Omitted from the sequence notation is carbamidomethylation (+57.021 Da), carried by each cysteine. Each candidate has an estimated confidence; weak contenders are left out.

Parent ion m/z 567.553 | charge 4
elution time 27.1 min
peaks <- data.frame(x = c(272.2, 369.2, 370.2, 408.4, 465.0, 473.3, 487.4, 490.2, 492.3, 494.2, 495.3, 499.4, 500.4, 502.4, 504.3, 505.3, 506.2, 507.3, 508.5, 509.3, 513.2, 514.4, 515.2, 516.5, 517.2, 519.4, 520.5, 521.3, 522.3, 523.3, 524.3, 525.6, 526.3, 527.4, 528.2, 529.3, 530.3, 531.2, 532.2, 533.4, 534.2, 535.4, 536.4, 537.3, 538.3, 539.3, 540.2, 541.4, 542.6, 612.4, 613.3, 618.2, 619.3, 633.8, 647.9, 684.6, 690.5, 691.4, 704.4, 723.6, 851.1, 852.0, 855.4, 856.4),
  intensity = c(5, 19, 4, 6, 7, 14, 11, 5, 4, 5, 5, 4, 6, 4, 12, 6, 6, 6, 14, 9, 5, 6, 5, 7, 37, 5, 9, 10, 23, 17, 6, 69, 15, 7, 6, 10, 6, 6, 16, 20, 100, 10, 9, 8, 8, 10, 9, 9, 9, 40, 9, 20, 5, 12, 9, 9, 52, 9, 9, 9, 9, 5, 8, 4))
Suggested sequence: VVGNHQPQLAPSPSKDKDPPR - 99%
Mods: none
Monoisotopic mass: 2266.1818 Da
Matched intensity: 22%
Bond coverage: 7 of 20
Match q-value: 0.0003
From protein: Leucine-rich repeat protein (TCDM_06378, V5BC30)
Observed mass: 2266.183 Da
Stretches of unproven order: G3-L9, A10-S12, P13-S14, K15-D18, P20-R21
Assignments:
- y2, 272.2
- y3, 369.2
- b9++, 487.4
- b5-NH3, 490.2
- y9++, 520.5
- y5 or y11++, 612.4
- y12++, 647.9
- y19+++, 690.5
- y13++ or a7, 704.4
- y20+++, 723.6
- y7, 855.4
- y7 isotope, 856.4

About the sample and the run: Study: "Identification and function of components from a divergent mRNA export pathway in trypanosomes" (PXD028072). Sample origin: Trypanosoma cruzi Dm28c. Conditions of this sample: strain: Dm28c; genotype: wild type. The proteins were cleaved with trypsin. Acquisition was done on LTQ Orbitrap XL ETD. Fragment tolerance: 0.5 m/z.